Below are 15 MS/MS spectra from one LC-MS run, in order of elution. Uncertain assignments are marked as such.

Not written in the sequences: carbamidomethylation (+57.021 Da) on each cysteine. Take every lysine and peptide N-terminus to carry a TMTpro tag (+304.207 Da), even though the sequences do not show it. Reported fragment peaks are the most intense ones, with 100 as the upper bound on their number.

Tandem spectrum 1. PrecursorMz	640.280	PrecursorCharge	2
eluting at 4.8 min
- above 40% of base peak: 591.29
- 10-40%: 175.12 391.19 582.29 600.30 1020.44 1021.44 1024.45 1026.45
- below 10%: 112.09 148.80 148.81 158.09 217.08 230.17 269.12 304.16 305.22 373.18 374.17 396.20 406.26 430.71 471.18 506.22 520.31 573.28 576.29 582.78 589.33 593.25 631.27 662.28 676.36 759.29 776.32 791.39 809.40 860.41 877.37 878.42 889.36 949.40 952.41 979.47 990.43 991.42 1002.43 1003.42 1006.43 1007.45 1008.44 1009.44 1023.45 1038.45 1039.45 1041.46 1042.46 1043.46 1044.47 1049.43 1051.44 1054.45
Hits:
- TNS[+79.9663]SDSER: confident, 98%
Molecular formula: C40[13C]7H80N13[15N]2O24P
Source protein: Phosphofurin acidic cluster sorting protein 1 (Pacs1, Q8K212)
Residues: 524-531
Annotation:
112.09: Imm-R-NH3
158.09: y1-NH3
175.12: y1
217.08: internal-SE
304.16: y2
305.22: tag ion
373.18: y3-H2O
374.17: y3-NH3
391.19: y3
406.26: b1
506.22: y4
520.31: b2
589.33: b3-H3PO4
591.29: prec-H3PO4++
593.25: y5
631.27: prec-H2O++
662.28: y6-H3PO4
676.36: b4-H3PO4
776.32: y7-H3PO4
791.39: b5-H3PO4
878.42: b6-H3PO4
889.36: b5
1007.45: b7-H3PO4

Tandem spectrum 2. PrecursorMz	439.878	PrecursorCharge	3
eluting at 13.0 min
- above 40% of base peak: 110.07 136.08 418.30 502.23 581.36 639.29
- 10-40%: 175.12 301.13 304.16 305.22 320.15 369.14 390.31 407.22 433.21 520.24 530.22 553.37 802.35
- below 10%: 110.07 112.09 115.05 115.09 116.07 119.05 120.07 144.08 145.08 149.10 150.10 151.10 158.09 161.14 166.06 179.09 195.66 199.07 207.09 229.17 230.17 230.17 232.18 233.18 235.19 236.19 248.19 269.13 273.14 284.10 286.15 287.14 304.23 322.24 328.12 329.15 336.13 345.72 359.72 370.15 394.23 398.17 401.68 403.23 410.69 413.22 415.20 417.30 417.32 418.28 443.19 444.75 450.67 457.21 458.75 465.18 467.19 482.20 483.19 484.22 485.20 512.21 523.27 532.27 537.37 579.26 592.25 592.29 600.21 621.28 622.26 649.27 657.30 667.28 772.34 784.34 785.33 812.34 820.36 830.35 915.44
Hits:
- IYHS[+79.9663]EER: confident, 99%
Molecular formula: C48[13C]7H86N13[15N]2O20P
Source protein: Secretogranin-1 (Chgb, P16014)
Residues: 152-158
Annotation:
110.07: Imm-H
112.09: Imm-R-NH3
136.08: Imm-Y
158.09: y1-NH3
175.12: y1
273.14: internal-YH-CO
286.15: y2-H2O
287.14: y2-NH3
301.13: internal-YH
304.16: y2
305.22: tag ion
320.15: y5-H3PO4++
359.72: b3++
369.14: y5++
390.31: a1
394.23: b4-H3PO4++
401.68: y6-H3PO4++
407.22: prec-H3PO4+++
415.20: y3-H2O
418.30: b1
433.21: y3
450.67: y6++
458.75: b5-H3PO4++
502.23: y4-H3PO4
523.27: b6-H3PO4++
553.37: a2
581.36: b2
600.21: y4
639.29: y5-H3PO4
802.35: y6-H3PO4

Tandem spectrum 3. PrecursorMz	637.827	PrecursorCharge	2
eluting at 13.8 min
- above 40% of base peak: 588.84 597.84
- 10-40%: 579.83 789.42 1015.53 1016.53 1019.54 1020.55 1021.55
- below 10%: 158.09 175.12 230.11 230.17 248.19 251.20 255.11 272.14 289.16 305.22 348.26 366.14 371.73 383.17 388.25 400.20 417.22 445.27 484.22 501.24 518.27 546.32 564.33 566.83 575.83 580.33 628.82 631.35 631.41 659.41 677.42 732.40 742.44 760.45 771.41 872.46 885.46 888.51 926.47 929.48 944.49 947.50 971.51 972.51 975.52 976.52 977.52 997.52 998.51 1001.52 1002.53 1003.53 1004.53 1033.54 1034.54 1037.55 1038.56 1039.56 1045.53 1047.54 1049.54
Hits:
- T[+79.9663]GTLTQNR: confident, 99%
Molecular formula: C43[13C]7H89N14[15N]2O20P
Annotation:
158.09: y1-NH3
175.12: y1
272.14: y2-NH3
289.16: y2
305.22: tag ion
400.20: y3-NH3
417.22: y3
445.27: b2-H3PO4
501.24: y4-NH3
518.27: y4
546.32: b3-H3PO4
588.84: prec-H3PO4++
628.82: prec-H2O++
631.35: y5
659.41: b4-H3PO4
732.40: y6
760.45: b5-H3PO4
771.41: y7-H2O
789.42: y7
888.51: b6-H3PO4

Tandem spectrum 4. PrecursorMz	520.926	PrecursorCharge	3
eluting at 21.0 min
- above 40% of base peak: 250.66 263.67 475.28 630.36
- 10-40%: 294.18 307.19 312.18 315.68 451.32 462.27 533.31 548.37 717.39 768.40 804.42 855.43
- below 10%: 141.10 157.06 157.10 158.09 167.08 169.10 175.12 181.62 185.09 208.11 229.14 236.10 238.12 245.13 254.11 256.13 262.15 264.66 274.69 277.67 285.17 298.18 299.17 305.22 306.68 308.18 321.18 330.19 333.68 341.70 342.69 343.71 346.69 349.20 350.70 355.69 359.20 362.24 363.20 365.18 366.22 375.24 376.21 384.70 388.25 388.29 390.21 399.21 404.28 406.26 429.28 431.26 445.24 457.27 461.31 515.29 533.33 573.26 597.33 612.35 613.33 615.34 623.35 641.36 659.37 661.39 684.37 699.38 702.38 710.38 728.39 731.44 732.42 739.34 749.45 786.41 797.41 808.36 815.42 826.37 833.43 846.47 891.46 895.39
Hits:
- TS[+79.9663]PSSSPASLSR: confident, 98%
Molecular formula: C55[13C]7H107N16[15N]2O26P
Source protein: Choline-phosphate cytidylyltransferase A (Pcyt1a, P49586)
Residues: 342-353
Annotation:
141.10: internal-PA-CO
157.10: internal-PS-CO
158.09: y1-NH3
167.08: internal-PS-H2O
169.10: internal-PA
175.12: y1
185.09: internal-PS
238.12: internal-SPA-H2O
245.13: y2-NH3
256.13: internal-SPA
262.15: y2
305.22: tag ion
306.68: y6-H2O++
315.68: y6++
359.20: y7++
375.24: y3
406.26: b1
445.24: y4-NH3
462.27: y4
475.28: b2-H3PO4
515.29: y5-H2O
533.31: y5
573.26: b2
612.35: y6-H2O
613.33: y6-NH3
630.36: y6
659.37: b4-H3PO4
699.38: y7-H2O
717.39: y7
739.34: b4-H2O
786.41: y8-H2O
804.42: y8
826.37: b5-H2O
833.43: b6-H3PO4
891.46: y9

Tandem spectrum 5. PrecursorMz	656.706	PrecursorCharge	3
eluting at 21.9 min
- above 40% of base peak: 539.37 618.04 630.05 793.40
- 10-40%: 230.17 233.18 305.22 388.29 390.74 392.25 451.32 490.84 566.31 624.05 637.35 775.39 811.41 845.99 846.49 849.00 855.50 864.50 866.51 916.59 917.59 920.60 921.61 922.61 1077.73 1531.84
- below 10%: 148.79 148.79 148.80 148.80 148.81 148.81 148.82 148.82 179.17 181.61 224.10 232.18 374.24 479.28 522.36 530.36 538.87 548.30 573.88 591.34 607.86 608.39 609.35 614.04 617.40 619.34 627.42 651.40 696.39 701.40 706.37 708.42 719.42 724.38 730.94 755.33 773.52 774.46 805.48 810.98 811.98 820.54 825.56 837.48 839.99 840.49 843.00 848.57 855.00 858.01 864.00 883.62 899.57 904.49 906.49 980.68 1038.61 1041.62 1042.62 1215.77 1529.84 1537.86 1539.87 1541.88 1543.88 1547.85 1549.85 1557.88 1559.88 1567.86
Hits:
- SSSASS[+79.9663]PPKK: confident, 99%
Molecular formula: C64[13C]21H146N15[15N]6O28P
Source protein: Methyl-CpG-binding protein 2 (Mecp2, Q9Z2D6)
Residues: 355-364
Annotation:
305.22: tag ion
392.25: b1
451.32: y1
479.28: b2
490.84: y3++
539.37: y4++
548.30: b3-H2O
566.31: b3
573.88: y5-H3PO4++
609.35: a4
617.40: y6-H3PO4++
619.34: b4-H2O
624.05: prec-H3PO4+++
627.42: internal-PPK
637.35: b4
696.39: a5
706.37: b5-H2O
724.38: b5
793.40: b6-H3PO4
883.62: y2
980.68: y3
1077.73: y4

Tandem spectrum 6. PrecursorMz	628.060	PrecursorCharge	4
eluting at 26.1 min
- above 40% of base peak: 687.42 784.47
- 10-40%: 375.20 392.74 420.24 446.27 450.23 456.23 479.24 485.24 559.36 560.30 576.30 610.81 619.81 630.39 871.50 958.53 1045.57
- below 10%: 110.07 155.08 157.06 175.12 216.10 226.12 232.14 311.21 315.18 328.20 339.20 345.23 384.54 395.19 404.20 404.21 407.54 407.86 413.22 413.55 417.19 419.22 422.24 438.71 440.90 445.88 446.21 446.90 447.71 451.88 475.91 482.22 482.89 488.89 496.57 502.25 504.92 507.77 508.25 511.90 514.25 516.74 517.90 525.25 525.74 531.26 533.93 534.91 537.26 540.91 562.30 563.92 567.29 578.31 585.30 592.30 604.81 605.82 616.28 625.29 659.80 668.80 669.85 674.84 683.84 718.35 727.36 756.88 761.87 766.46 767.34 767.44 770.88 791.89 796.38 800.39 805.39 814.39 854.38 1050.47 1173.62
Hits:
- DAS[+79.9663]PGRGSHSQSSSPGALTLGR: leaning, 70%
- DASPGRGS[+79.9663]HSQSSSPGALTLGR: doubtful, 30%
The peaks do not settle the modification site.
Source protein: Synapsin-1 (Syn1, O88935)
Residues: 425-446
Annotation, assuming the first:
110.07: Imm-H
155.08: internal-PG
175.12: y1
216.10: internal-SQ
226.12: internal-PGA
232.14: y2
328.20: y3-NH3
339.20: internal-PGAL
345.23: y3
392.74: y8++
417.19: b9+++
420.24: b1
446.21: b10+++
446.27: y4
488.89: b11+++
507.77: b8-H3PO4++
517.90: b12+++
559.36: y5
560.30: b3-H3PO4
576.30: b9-H3PO4++
578.31: y12-H2O++
592.30: internal-PGRGSH
616.28: b9-H2O++
619.81: b10-H3PO4++
625.29: b9++
630.39: y6
659.80: b10-H2O++
668.80: b10++
683.84: b11-H3PO4++
687.42: y7
727.36: b12-H3PO4++
766.46: y8-H2O
767.34: b12-H2O++
767.44: y8-NH3
770.88: b13-H3PO4++
784.47: y8
814.39: b14-H3PO4++
854.38: b14-H2O++
871.50: y9
958.53: y10
1045.57: y11
1173.62: y12

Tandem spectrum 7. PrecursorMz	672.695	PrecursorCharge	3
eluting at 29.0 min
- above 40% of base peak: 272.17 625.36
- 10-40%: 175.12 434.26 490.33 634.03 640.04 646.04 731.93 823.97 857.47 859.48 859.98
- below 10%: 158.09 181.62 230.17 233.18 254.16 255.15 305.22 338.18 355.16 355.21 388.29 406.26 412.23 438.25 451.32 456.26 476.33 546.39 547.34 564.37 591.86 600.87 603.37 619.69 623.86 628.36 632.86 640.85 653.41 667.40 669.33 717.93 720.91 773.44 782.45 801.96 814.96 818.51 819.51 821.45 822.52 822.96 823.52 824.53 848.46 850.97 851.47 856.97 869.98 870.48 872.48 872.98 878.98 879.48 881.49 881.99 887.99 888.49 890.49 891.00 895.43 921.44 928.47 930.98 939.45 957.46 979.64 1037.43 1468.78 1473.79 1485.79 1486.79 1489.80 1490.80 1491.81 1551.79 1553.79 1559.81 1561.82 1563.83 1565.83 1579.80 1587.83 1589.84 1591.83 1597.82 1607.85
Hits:
- ELKPEQETT[+79.9663]PR: confident, 98%
Molecular formula: C72[13C]14H145N18[15N]4O30P
Source protein: Band 4.1-like protein 1 (Epb41l1, Q9Z2H5)
Residues: 481-491
Annotation:
158.09: y1-NH3
175.12: y1
254.16: y2-H2O
255.15: y2-NH3
272.17: y2
305.22: tag ion
355.16: internal-PEQ
355.21: y3-H3PO4
406.26: a1
434.26: b1
456.26: y4-H3PO4
490.33: b3++
547.34: b2
603.37: b5++
640.04: prec-H3PO4+++
667.40: b6++
731.93: b7++
773.44: b8-H2O++
782.45: b8++
823.97: b9-H3PO4++
939.45: y8-H3PO4
979.64: b3
1037.43: y8

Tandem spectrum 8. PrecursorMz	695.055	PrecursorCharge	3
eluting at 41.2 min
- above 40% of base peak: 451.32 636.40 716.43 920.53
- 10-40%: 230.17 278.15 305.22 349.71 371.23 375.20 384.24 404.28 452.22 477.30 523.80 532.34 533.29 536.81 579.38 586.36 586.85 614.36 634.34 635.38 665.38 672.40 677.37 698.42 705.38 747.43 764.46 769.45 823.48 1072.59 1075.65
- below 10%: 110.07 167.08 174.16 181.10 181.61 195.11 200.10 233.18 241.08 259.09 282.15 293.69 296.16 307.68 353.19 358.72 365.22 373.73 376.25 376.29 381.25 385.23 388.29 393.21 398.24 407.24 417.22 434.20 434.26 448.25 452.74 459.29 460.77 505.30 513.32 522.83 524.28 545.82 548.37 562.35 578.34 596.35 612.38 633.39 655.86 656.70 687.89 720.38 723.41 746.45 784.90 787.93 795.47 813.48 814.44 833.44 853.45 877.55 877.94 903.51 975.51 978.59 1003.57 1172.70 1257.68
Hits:
- VQTT[+79.9663]PPPTIQGQK: fairly confident, 95%
Molecular formula: C77[13C]14H154N19[15N]4O29P
Source protein: AP2-associated protein kinase 1 (Aak1, Q3UHJ0)
Residues: 601-613
Annotation:
278.15: internal-PPT-H2O
296.16: internal-PPT
305.22: tag ion
376.29: a1
393.21: internal-PPPT
404.28: b1
451.32: y1
532.34: b2
562.35: y2-NH3
578.34: y8-NH3++
579.38: y2
586.85: y8++
633.39: b3
635.38: y9++
636.40: y3
716.43: b4-H3PO4
746.45: y4-H2O
747.43: y4-NH3
764.46: y4
813.48: b5-H3PO4
877.55: y5
978.59: y6
1075.65: y7
1172.70: y8

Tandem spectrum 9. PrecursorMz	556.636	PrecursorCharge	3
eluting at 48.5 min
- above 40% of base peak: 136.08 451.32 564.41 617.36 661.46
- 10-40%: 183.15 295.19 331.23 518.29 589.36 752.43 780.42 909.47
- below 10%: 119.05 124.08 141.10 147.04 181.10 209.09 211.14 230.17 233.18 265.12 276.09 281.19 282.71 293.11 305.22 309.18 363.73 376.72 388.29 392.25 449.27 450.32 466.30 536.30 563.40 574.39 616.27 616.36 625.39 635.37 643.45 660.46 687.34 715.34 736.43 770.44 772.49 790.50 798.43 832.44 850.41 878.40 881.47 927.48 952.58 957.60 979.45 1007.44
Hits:
- SGS[+79.9663]VYEPLK: confident, 99%
Molecular formula: C60[13C]14H121N12[15N]4O24P
Source protein: Phosphorylase b kinase regulatory subunit beta (Phkb, Q7TSH2)
Residues: 17-25
Annotation:
136.08: Imm-Y
183.15: internal-PL-CO
211.14: internal-PL
265.12: internal-YE-CO
282.71: y2++
293.11: internal-YE
305.22: tag ion
331.23: y3++
392.25: b1
449.27: b2
451.32: y1
518.29: b3-H3PO4
564.41: y2
616.27: b3
617.36: b4-H3PO4
643.45: y3-H2O
661.46: y3
687.34: a4
715.34: b4
772.49: y4-H2O
780.42: b5-H3PO4
790.50: y4
850.41: a5
878.40: b5
909.47: b6-H3PO4
979.45: a6
1007.44: b6

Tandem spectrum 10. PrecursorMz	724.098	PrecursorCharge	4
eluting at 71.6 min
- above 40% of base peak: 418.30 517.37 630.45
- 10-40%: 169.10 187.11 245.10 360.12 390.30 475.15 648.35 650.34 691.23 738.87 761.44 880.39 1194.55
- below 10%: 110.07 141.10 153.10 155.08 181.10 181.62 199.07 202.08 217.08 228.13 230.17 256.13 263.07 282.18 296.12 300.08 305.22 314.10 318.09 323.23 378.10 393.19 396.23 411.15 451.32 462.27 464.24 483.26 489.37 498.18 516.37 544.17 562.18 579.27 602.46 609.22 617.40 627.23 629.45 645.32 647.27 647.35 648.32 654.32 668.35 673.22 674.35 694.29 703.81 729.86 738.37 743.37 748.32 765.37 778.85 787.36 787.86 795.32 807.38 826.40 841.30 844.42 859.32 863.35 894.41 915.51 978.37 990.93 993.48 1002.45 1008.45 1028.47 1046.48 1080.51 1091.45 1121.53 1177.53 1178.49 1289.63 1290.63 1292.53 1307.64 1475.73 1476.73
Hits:
- LVLPM[+15.9949]DDSEPALNSLDDTRHS[+79.9663]PA: confident, 98%
Molecular formula: C113[13C]7H195N30[15N]2O46PS
Source protein: Sodium/hydrogen exchanger 6 (Slc9a6, A1L3P4)
Residues: 680-702
Annotation:
110.07: Imm-H
169.10: y2-H2O
187.11: y2
199.07: internal-SE-H2O
202.08: internal-NS
217.08: internal-SE
228.13: internal-LN
245.10: internal-PM[+15.9949]
256.13: y3-H3PO4
263.07: internal-M[+15.9949]D
282.18: internal-PAL
300.08: internal-DDS-H2O
305.22: tag ion
318.09: internal-DDS
360.12: internal-PM[+15.9949]D
378.10: internal-M[+15.9949]DD
390.30: a1
393.19: y4-H3PO4
396.23: internal-PALN
418.30: b1
475.15: internal-PM[+15.9949]DD
483.26: internal-PALNS
489.37: a2
517.37: b2
562.18: internal-PM[+15.9949]DDS
602.46: a3
630.45: b3
647.27: y5
650.34: y6-H3PO4
654.32: y12-H3PO4++
691.23: internal-PM[+15.9949]DDSE
738.37: y14-H3PO4++
738.87: y14-H3PO4++ 13C
748.32: y6
765.37: y7-H3PO4
778.85: y14-NH3++
787.36: y14++
787.86: y14++ 13C
863.35: y7
880.39: y8-H3PO4
978.37: y8
993.48: y9-H3PO4
1080.51: y10-H3PO4
1091.45: y9
1178.49: y10
1194.55: y11-H3PO4
1292.53: y11
1307.64: y12-H3PO4
1475.73: y14-H3PO4
1476.73: y14-H3PO4 13C

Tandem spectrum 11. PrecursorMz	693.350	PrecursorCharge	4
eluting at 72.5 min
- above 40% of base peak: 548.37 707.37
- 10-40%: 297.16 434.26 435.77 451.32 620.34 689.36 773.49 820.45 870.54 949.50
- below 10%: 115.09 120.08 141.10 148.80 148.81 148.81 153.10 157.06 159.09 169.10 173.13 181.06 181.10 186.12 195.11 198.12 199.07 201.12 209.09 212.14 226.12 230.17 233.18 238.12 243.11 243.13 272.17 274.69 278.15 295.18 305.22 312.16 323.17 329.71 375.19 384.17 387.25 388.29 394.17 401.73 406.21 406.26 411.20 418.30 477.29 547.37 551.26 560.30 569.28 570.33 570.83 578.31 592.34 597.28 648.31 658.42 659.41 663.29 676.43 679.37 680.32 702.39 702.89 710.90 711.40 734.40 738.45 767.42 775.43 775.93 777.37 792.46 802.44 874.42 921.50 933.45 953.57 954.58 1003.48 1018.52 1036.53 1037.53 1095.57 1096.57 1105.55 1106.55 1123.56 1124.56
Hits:
- EWSLESSPAQNWT[+79.9663]PPQPK: confident, 99%
Molecular formula: C110[13C]14H187N26[15N]4O39P
Source protein: ADP-ribosylation factor GTPase-activating protein 1 (Arfgap1, Q9EPJ9)
Residues: 123-140
Annotation:
141.10: internal-PA-CO
159.09: Imm-W
169.10: internal-PA
173.13: internal-SL-CO
195.11: internal-PP
198.12: internal-PQ-CO
201.12: internal-SL
226.12: internal-PQ
243.11: internal-QN
243.13: internal-LE
274.69: y2++
297.16: internal-PAQ
305.22: tag ion
323.17: internal-PPQ
387.25: y4++
406.26: a1
411.20: internal-PAQN
434.26: b1
435.77: y5++
451.32: y1
477.29: y6-H3PO4++
548.37: y2
570.33: y7-H3PO4++
570.83: y7-H3PO4++ 13C
592.34: a2
597.28: internal-PAQNW
620.34: b2
658.42: y3-H2O
659.41: y3-NH3
676.43: y3
679.37: a3
689.36: b3-H2O
707.37: b3
773.49: y4
775.43: y11-H3PO4++
792.46: a4
802.44: b4-H2O
820.45: b4
870.54: y5
921.50: a5
949.50: b5
953.57: y6-H3PO4
954.58: y6-H3PO4 13C
1018.52: b6-H2O
1036.53: b6
1037.53: b6 13C
1095.57: a7
1096.57: a7 13C
1105.55: b7-H2O
1106.55: b7-H2O 13C
1123.56: b7
1124.56: b7 13C

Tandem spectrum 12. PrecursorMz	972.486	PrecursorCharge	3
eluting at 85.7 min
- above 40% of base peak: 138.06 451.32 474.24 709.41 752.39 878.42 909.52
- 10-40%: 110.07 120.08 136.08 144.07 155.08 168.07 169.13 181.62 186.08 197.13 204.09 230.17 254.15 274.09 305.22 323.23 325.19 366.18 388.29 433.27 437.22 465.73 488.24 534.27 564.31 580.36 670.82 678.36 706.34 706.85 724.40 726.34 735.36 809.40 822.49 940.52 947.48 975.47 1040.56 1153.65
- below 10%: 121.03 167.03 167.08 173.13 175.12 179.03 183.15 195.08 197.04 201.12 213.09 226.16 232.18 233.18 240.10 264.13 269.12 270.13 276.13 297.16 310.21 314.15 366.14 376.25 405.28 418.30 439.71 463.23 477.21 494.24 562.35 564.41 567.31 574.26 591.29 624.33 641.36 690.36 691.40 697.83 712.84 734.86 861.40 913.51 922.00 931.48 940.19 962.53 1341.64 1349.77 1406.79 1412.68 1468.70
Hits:
- QMNMS[+79.9663]PPPGNAGPVIMSLEEK: confident, 99%
Molecular formula: C110[13C]14H206N27[15N]4O40PS3
Annotation:
254.15: internal-GPV
269.12: internal-PGN
305.22: tag ion
310.21: internal-PVI
325.19: internal-AGPV
366.18: internal-PPGN
405.28: a1
433.27: b1
437.22: internal-PPGNA
451.32: y1
463.23: internal-PPPGN
494.24: internal-PPGNAG
534.27: internal-PPPGNA
562.35: y2-H2O
564.31: b2
580.36: y2
678.36: b3
691.40: y3-H2O
709.41: y3
809.40: b4
822.49: y4
878.42: b5-H3PO4
909.52: y5
922.00: y15++
975.47: b6-H3PO4
1040.56: y6
1153.65: y7
1349.77: y9
1406.79: y10
1468.70: b12-H3PO4

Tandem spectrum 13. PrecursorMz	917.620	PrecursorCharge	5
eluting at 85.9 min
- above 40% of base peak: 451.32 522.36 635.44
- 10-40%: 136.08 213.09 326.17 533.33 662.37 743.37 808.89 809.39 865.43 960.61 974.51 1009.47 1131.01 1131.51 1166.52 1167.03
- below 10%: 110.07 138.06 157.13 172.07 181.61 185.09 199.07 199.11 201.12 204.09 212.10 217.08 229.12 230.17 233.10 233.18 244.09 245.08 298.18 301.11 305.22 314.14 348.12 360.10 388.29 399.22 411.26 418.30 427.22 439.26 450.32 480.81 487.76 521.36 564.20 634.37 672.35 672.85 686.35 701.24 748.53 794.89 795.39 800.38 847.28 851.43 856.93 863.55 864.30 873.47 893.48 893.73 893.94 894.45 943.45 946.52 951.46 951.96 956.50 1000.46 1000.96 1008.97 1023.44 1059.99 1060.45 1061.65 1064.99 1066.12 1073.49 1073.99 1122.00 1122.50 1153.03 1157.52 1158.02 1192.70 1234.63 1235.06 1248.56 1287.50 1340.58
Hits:
- IDEPNTPYHNMIGDDEDAYSDS[+79.9663]EGNEVMTPDILAK: tentative, 40%
- IDEPNTPYHNMIGDDEDAYS[+79.9663]DSEGNEVMTPDILAK: doubtful, 30%
- IDEPNTPYHNMIGDDEDAY[+79.9663]SDSEGNEVMTPDILAK: doubtful, 25%
The peaks do not settle the modification site.
Annotation, assuming the first:
110.07: Imm-H
136.08: Imm-Y
172.07: internal-GN
185.09: internal-PD-CO
199.11: internal-TP
201.12: internal-EV-CO
212.10: internal-PN
213.09: internal-PD
217.08: internal-DE-CO
229.12: internal-EV
233.10: internal-MT
244.09: internal-NE
245.08: internal-DE
301.11: internal-EGN
305.22: tag ion
314.14: internal-TPD
326.17: internal-PDI
360.10: internal-DDE
418.30: b1
427.22: internal-TPDI
439.26: internal-PDIL
451.32: y1
480.81: y6++
522.36: y2
533.33: b2
634.37: a3
635.44: y3
662.37: b3
686.35: b9++
743.37: b10++
748.53: y4
800.38: b11-NH3++
808.89: b11++
809.39: b11++ 13C
856.93: b12-NH3++
863.55: y5
865.43: b12++
873.47: b5
893.94: b13++
894.45: b13++ 13C
946.52: a6
951.46: b14++
951.96: b14++ 13C
956.50: b6-H2O
960.61: y6
974.51: b6
1000.46: b15-NH3++
1000.96: b15-NH3++ 13C
1008.97: b15++
1009.47: b15++ 13C
1061.65: y7
1064.99: b16-NH3++
1073.49: b16++
1073.99: b16++ 13C
1122.00: b17-H2O++
1122.50: b17-NH3++
1131.01: b17++
1131.51: b17++ 13C
1157.52: b18-H2O++
1158.02: b18-NH3++
1166.52: b18++
1167.03: b18++ 13C
1192.70: y8
1234.63: b8
1340.58: b21-NH3++

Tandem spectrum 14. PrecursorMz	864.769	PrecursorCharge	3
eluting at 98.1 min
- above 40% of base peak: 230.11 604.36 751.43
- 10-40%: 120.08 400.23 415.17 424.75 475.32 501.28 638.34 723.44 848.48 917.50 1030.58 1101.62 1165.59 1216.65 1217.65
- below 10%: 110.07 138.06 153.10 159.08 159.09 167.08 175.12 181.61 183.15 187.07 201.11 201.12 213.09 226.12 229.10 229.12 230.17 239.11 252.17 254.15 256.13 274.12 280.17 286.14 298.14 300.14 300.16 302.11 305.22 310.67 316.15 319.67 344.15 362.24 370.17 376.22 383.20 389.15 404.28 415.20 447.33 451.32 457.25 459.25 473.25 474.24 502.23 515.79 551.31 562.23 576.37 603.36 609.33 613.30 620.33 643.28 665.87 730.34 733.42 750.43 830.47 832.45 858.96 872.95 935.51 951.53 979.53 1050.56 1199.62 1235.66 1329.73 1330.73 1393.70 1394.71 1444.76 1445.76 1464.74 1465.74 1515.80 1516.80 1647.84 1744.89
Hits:
- GIEFPMADLDALS[+79.9663]PIHTPQR: fairly confident, 85%
- GIEFPMADLDALSPIHT[+79.9663]PQR: doubtful, 15%
The peaks do not settle the modification site.
Molecular formula: C106[13C]7H180N27[15N]2O36PS
Source protein: TOM1-like protein 2 (Tom1l2, Q5SRX1)
Residues: 148-167
Annotation, assuming the first:
110.07: Imm-H
120.08: Imm-F
159.08: internal-AD-CO
175.12: y1
187.07: internal-AD
201.11: internal-PM-CO
201.12: internal-DL-CO
226.12: internal-PQ
229.10: internal-PM
229.12: internal-DL
239.11: internal-HT
300.14: internal-PMA
300.16: internal-ADL
305.22: tag ion
310.67: y5-H2O++
319.67: y5++
344.15: internal-DLD
362.24: b1
383.20: y3-NH3
400.23: y3
415.17: internal-PMAD
424.75: y7++
447.33: a2
459.25: y8-H3PO4++
475.32: b2
501.28: y4
515.79: y9-H3PO4++
551.31: y10-H3PO4++
576.37: a3
604.36: b3
620.33: y5-H2O
638.34: y5
643.28: internal-PMADLD
723.44: a4
733.42: b4-H2O
751.43: b4
917.50: y8-H3PO4
951.53: a6
979.53: b6
1030.58: y9-H3PO4
1050.56: b7
1101.62: y10-H3PO4
1165.59: b8
1216.65: y11-H3PO4
1217.65: y11-H3PO4 13C
1329.73: y12-H3PO4
1330.73: y12-H3PO4 13C
1393.70: b10
1394.71: b10 13C
1444.76: y13-H3PO4
1445.76: y13-H3PO4 13C
1464.74: b11
1465.74: b11 13C
1515.80: y14-H3PO4
1516.80: y14-H3PO4 13C

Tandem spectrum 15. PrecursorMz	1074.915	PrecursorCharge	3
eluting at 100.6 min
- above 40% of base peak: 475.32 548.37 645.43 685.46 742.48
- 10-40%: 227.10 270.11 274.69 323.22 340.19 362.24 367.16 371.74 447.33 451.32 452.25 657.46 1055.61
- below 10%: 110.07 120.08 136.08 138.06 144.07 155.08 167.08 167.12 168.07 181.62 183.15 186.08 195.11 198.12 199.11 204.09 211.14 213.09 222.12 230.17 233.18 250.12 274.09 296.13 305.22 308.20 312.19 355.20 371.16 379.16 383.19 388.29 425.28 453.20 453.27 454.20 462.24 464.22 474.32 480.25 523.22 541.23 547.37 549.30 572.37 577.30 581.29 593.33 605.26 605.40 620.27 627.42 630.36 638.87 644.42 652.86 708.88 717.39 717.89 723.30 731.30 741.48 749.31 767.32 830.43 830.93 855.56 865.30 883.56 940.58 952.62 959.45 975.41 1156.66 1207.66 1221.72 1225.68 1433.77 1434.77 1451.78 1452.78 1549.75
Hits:
- GIPLPTGDTS[+79.9663]PEPELLPGDPLPPPK: confident, 98%
Molecular formula: C132[13C]14H235N28[15N]4O46P
Source protein: Eukaryotic translation initiation factor 3 subunit G (Eif3g, Q9Z1D1)
Residues: 33-57
Annotation:
155.08: internal-PG
167.12: internal-PP-CO
183.15: internal-IP-CO
195.11: internal-PP
199.11: internal-PT
211.14: internal-IP
213.09: internal-DP
227.10: internal-PE
270.11: internal-PGD
274.69: y2++
305.22: tag ion
308.20: internal-PLP
312.19: internal-LPT
323.22: y3++
340.19: internal-PEL
362.24: b1
367.16: internal-PGDP
371.16: internal-PTGD
371.74: y4++
383.19: internal-LPGD
447.33: a2
451.32: y1
453.20: internal-PEPE
453.27: internal-PELL
475.32: b2
480.25: internal-PGDPL
548.37: y2
572.37: b3
577.30: internal-PGDPLP
581.29: internal-PLPTGD
627.42: y3-H2O
645.43: y3
657.46: a4
685.46: b4
742.48: y4
855.56: y5
883.56: b6
940.58: b7
952.62: y6
1055.61: b8
1156.66: b9
1221.72: y9
1225.68: b10-H3PO4
1451.78: b12-H3PO4
1452.78: b12-H3PO4 13C
1549.75: b12

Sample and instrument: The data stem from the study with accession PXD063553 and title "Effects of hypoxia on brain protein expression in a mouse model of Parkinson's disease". The biological source of the sample is Mus musculus. Substantia nigra lysed in urea/SDS EPPS buffer, reduced, alkylated, SP3 cleanup, Lys-C/trypsin digestion, TMTpro labelling and pooling; Fe-NTA phosphopeptide enrichment, flow-through for total proteome with basic reversed-phase fractionation; Orbitrap Fusion Lumos/Eclipse LC-MS/MS. Digestion of the proteins employed trypsin. Fragmentation method: HCD.